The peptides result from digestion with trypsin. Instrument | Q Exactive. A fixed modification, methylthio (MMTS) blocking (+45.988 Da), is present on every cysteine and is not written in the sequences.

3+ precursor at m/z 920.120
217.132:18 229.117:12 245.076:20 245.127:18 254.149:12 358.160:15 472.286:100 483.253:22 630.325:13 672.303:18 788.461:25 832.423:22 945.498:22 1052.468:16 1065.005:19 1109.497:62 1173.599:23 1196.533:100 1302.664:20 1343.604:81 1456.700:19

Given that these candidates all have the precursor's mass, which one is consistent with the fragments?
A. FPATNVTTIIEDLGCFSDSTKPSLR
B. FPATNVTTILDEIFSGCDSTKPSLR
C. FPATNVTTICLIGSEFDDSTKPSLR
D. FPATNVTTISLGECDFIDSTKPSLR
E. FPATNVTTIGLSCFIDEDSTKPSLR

FPATNVTTILDEIFSGCDSTKPSLR, choice B. Series b and y, matched ions: 11 for A, 15 for B, 7 for C, 7 for D and 7 for E.

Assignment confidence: confident, 99%
Ions assigned: 472.286 y4, 1196.533 y11, 1343.604 y12, 1109.497 y10, 788.461 y7, 1173.599 b11, 832.423 b8, 945.498 b9, 483.253 int. PATNV, 245.076 int. DE, 1302.664 b12, 1065.005 y19++, 1456.700 y13, 245.127 b2, 672.303 y12++, 217.132 a2, 1052.468 y9, 358.160 int. LDE, 630.325 b6, 229.117 int. LD